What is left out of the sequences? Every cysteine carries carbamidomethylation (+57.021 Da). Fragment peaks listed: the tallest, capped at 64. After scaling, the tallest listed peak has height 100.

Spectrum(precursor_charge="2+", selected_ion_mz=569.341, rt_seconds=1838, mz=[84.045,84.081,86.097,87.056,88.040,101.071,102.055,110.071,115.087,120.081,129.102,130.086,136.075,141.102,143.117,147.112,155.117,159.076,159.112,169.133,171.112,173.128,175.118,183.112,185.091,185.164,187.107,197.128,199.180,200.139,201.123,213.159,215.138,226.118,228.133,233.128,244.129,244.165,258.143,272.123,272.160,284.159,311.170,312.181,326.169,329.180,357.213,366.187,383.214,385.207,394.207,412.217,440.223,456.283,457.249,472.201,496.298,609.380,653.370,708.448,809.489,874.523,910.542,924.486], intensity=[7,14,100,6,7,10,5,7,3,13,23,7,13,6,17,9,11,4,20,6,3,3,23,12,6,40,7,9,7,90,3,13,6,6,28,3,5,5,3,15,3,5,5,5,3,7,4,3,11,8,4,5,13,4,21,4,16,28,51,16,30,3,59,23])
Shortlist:
#1 NITTVIIAHR (99%)
Modified residues: none
Formula: C50H88N16O14
Monoisotopic mass: 1136.6666 Da
Bonds covered: 7 of 9
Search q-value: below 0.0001
Stretches of unproven order: N1-I2, A8-H9
Annotated peaks: 175.118 [y1] | 383.214 [y3] | 496.298 [y4] | 609.380 [y5] | 708.448 [y6] | 809.489 [y7] | 910.542 [y8] | 228.133 [b2] | 329.180 [b3] | 366.187 [y3-NH3] | 311.170 [b3-H2O] | 412.217 [b4-H2O] | 87.056 [a1] | 200.139 [a2] | 173.128 [int(TV-CO)] | 183.112 [int(TV-H2O)] | 185.164 [int(VI-CO)] | 197.128 [int(IT-H2O)] | 201.123 [int(TV)] | 213.159 [int(VI)] | 215.138 [int(IT)] | 86.097 [imm. L/I] | 110.071 [imm. H]

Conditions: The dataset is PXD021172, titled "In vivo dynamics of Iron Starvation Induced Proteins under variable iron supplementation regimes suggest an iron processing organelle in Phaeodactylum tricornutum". Sample: Phaeodactylum tricornutum. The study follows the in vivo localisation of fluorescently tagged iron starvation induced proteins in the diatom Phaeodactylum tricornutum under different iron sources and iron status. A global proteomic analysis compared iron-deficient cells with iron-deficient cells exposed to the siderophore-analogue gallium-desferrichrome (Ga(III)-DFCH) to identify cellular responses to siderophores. Experimental condition: material: cells. The protein sample was treated with trypsin for digestion. Instrument: Q Exactive Plus.